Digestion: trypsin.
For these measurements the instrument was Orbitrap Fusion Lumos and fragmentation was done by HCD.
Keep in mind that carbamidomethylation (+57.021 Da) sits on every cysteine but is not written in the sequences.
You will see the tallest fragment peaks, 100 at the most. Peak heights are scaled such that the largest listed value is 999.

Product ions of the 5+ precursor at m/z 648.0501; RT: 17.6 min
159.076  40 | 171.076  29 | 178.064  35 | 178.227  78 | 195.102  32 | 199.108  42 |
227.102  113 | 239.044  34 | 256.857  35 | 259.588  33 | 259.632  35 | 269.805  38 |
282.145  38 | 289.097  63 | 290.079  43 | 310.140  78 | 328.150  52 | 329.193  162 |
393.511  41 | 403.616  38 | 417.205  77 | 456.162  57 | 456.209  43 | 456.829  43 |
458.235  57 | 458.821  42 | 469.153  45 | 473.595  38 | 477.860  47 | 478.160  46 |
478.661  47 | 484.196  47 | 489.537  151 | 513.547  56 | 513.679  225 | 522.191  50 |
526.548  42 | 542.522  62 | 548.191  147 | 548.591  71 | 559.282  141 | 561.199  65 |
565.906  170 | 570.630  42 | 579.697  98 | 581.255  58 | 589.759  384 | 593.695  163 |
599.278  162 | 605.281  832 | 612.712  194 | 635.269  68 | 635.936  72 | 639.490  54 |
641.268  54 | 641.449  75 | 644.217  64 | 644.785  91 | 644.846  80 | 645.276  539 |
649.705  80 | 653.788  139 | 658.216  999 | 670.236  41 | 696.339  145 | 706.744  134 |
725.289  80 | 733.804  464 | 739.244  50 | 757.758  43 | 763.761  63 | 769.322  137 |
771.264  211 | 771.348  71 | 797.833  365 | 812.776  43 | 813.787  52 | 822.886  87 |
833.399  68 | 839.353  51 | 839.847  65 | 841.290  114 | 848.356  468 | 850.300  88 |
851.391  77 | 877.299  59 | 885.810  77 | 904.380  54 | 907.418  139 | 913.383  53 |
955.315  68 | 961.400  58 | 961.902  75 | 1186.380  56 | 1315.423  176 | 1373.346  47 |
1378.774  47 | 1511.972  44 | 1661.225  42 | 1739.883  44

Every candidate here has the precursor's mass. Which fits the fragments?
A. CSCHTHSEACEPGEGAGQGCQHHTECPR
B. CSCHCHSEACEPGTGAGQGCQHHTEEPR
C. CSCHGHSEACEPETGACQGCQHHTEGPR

It's C: CSCHGHSEACEPETGACQGCQHHTEGPR. Tally of matched b and y ions: 8 for A, 0 for B and 31 for C.

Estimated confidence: 0.99
Annotation: 658.22 b11++, 645.28 y11-NH3++, 848.36 y15++, 733.80 y12++, 589.76 y10++, 797.83 y14++, 513.68 b9++, 771.26 b13++, 1315.42 b11+, 565.91 y15+++, 593.70 b10++, 329.19 y3+, 489.54 y12+++, 548.19 b14+++, 696.34 y6+, 559.28 y5+, 653.79 y11++, 769.32 y13++, 706.74 b12++, 841.29 b15-H2O++, 227.10 int(EP), 644.79 y11-H2O++, 850.30 b15++, 725.29 y12-NH3++, 310.14 int(PET-H2O), 885.81 b16++, 417.21 y7++, 961.90 y17++ M+1, 833.40 y7+, 955.32 b8+, 839.85 y15-NH3++, 644.22 b17+++, 289.10 int(CQ), 961.40 y17++, 458.24 y4+, 1186.38 b10+, 641.27 y17+++, 328.15 int(PET), 839.35 y15-H2O++, 739.24 b6+, 478.66 b8++ M+1, 478.16 b8++, 469.15 b8-H2O++, 290.08 int(CE), 456.21 int(PETGA), 812.78 b14-H2O++, 199.11 int(EP-CO), 393.51 y10+++, 159.08 int(TG)